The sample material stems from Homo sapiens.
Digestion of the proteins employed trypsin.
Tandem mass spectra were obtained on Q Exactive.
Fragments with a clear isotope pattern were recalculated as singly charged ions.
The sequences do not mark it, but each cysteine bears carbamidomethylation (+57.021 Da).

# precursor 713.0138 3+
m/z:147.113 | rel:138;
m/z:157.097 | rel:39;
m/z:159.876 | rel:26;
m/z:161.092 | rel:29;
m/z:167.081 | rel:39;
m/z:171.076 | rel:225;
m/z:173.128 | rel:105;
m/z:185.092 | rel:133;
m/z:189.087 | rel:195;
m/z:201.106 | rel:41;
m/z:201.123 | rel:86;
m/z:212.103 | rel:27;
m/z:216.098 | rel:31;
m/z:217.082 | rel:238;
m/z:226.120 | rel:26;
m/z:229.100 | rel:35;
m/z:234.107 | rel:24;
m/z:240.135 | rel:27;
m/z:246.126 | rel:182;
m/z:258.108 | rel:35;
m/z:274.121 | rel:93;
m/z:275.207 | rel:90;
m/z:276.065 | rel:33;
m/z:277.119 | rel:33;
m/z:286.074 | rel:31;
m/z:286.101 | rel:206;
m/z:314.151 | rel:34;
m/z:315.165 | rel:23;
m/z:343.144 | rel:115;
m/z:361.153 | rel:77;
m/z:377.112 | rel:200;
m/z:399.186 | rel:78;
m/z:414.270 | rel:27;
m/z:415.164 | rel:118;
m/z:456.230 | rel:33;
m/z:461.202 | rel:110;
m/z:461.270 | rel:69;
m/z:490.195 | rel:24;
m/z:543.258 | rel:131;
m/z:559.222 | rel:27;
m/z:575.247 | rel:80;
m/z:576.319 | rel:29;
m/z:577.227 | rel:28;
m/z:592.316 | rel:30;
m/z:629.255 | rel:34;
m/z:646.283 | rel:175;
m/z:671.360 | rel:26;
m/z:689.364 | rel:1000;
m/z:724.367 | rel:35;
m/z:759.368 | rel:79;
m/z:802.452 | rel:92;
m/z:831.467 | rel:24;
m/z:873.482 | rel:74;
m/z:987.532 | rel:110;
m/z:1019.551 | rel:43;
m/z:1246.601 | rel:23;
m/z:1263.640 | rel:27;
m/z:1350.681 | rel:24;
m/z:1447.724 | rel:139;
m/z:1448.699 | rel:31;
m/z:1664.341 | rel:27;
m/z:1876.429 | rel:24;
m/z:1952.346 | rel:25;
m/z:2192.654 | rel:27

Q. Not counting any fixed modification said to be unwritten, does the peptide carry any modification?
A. None.

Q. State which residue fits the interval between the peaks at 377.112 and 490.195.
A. The gap is 113.083, which matches leucine or isoleucine (L/I), residue mass 113.084.

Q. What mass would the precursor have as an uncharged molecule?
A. Taking the proton mass 1.00728 off the m/z and then multiplying by 3 gives 2136.020 Da.

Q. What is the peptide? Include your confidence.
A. TDCLSLPSFENAIPMGEKK, probability 99%

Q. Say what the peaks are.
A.
- 147.113: y1
- 157.097: int PS-CO
- 167.081: int PS-H2O
- 173.128: int LS-CO
- 185.092: int PS
- 189.087: a2
- 201.106: int PM-CO
- 201.123: int LS
- 217.082: b2
- 229.100: int PM
- 246.126: int CL-CO
- 274.121: int CL
- 275.207: y2
- 276.065: int DC
- 277.119: int FE
- 315.165: int GEK
- 343.144: int CLS-H2O
- 361.153: int CLS
- 377.112: b3
- 415.164: int PMGE
- 461.202: int PSFE
- 461.270: y4
- 490.195: b4
- 543.258: int PMGEK
- 559.222: b5-H2O
- 575.247: int PSFEN
- 577.227: b5
- 592.316: y5
- 646.283: int PSFENA
- 671.360: y6-H2O
- 689.364: y6
- 724.367: y13^2+
- 802.452: y7
- 873.482: y8
- 987.532: y9
- 1246.601: y11-NH3
- 1263.640: y11
- 1350.681: y12
- 1447.724: y13

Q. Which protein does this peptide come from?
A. Complement factor H (CFH, P08603), residues 987 to 1005.